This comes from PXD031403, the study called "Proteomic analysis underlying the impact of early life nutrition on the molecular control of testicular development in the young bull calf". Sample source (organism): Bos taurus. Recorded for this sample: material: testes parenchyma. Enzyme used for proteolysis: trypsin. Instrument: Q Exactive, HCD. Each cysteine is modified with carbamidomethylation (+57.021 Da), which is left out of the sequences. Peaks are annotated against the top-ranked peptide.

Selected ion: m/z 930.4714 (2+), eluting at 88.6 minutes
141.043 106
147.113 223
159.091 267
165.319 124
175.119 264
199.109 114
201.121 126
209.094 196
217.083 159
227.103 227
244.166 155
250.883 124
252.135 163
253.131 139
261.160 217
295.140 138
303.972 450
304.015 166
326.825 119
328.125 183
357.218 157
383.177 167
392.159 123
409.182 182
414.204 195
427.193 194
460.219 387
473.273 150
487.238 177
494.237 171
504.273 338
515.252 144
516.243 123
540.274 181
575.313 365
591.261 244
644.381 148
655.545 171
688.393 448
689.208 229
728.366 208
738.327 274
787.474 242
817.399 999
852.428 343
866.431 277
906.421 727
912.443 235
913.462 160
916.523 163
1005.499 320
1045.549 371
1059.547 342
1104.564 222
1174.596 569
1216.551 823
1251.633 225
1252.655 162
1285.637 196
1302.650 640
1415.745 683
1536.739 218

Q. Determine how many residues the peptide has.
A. Peptide length = 18 residues.

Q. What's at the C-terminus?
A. Residue: arginine (R).

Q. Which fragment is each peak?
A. {"y(1) +R": 175.119, "y(4) +SLE": 504.273, "y(5) +A": 575.313, "y(6) +L": 688.393, "y(7) +V": 787.474, "y(8) +E": 916.523, "y(9) +E": 1045.549, "y(10) +E": 1174.596, "y(11) +Q": 1302.650, "y(12) +L": 1415.745, "b(13)": 1285.637, "b(5)-H2O": 328.125, "b(6)-H2O": 427.193, "b(7)-H2O": 540.274}

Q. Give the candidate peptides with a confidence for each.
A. {"GGSGSVLQEEEVLASLER": "secure, 99%"}

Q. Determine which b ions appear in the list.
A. b13.

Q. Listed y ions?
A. y1, y4, y5, y6, y7, y8, y9, y10, y11 and y12.

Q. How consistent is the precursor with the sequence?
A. theoretical_mz=930.4709; error=+0.5 ppm.

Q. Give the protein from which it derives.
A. Ubiquitin associated protein 1 (UBAP1, F6R2K6), residues 265 to 282.